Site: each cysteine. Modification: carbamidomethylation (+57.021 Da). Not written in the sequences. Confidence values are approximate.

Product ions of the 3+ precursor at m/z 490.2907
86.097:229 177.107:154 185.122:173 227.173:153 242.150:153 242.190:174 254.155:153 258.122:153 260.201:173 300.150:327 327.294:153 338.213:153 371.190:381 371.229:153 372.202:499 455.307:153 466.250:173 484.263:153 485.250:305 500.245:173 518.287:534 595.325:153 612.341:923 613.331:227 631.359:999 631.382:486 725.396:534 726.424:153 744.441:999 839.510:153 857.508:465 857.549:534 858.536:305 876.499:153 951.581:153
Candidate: LAGELQLLLEEIK
Estimated confidence: 99%
Competing matches: none
PTMs: none
Molecular formula: C67H117N15O21
Error: -3.1 ppm
Explained intensity: 49%
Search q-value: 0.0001
Source protein: Centromere protein F (CENPF, P49454)
Location: 2646-2658
Taxon: Homo sapiens
Order taken from the database: L1-G3, L5-Q6, I12-K13
Matched peaks: [(86.097, "immonium L/I"), (242.150, "b3"), (260.201, "y2"), (371.190, "b4"), (371.229, "y3-H2O"), (518.287, "y4"), (612.341, "b6"), (631.359, "y5"), (744.441, "y6"), (839.510, "y7-H2O"), (857.549, "y7"), (951.581, "b9")]

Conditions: The sample analysed here came from Homo sapiens. The sample: strain: 585A1 induced pluripotent stem cell line; material: cells. Digestion of the proteins employed trypsin. Instrument of acquisition: TripleTOF 5600.